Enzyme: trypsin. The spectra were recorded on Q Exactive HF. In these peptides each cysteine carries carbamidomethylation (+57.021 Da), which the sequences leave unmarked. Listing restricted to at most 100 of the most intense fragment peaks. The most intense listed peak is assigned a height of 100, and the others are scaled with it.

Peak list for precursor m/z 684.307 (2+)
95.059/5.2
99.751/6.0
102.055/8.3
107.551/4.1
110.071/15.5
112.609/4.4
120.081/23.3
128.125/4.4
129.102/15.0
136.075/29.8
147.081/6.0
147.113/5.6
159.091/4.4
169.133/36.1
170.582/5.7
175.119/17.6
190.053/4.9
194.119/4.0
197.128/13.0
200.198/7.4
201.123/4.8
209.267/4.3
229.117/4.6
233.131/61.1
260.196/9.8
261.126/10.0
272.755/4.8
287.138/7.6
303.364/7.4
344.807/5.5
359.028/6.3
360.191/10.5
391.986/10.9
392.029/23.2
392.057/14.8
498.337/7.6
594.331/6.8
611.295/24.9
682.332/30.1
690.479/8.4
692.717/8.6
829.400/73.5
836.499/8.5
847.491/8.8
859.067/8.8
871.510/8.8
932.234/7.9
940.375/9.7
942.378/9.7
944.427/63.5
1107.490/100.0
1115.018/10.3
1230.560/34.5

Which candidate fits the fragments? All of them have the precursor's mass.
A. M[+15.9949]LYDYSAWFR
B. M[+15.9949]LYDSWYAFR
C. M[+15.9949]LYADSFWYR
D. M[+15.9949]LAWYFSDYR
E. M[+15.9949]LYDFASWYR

Choice E, M[+15.9949]LYDFASWYR. Number of matched b and y ions: 5 for A, 5 for B, 4 for C, 3 for D and 7 for E.

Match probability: 99%
Fragment ions: 120.08 immonium F, 136.08 immonium Y, 159.09 immonium W, 175.12 y1, 197.13 b2-CH4SO, 233.13 a2, 261.13 b2, 360.19 b3-CH4SO, 611.30 y4, 682.33 y5, 829.40 y6, 944.43 y7, 1107.49 y8